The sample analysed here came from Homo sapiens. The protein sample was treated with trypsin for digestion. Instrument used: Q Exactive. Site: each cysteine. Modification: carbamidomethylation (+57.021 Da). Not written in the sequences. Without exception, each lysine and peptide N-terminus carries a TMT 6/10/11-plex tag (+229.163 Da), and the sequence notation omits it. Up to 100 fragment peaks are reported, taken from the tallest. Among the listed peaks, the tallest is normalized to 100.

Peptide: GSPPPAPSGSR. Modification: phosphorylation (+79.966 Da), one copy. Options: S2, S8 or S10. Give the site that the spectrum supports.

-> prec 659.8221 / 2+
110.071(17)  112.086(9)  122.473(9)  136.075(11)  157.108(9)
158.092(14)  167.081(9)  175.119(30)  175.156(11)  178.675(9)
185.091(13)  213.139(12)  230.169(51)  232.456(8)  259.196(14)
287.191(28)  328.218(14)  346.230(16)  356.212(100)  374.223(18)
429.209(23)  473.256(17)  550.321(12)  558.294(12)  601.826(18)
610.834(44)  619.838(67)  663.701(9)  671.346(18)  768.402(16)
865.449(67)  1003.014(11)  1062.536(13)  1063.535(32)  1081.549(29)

Placement on S2 fits y7 at 671.346, y8 at 768.402 and y9 at 865.449; placement on S8 does not. Compatible with y7 at 671.346, y8 at 768.402 and y9 at 865.449: S2. Not compatible: S10. The position is S2, as in GS[+79.9663]PPPAPSGSR.

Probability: 0.99
Peak annotations:
- 175.12: y1
- 671.35: y7
- 768.40: y8
- 865.45: y9
- 287.19: b1
- 157.11: y1-H2O
- 158.09: y1-NH3
- 356.21: b2-H3PO4
- 550.32: b4-H3PO4
- 259.20: a1
- 610.83: parent-H3PO4++
- 167.08: internal-PS-H2O
- 185.09: internal-PS
- 112.09: R-NH3 immonium
- 230.17: cleaved tag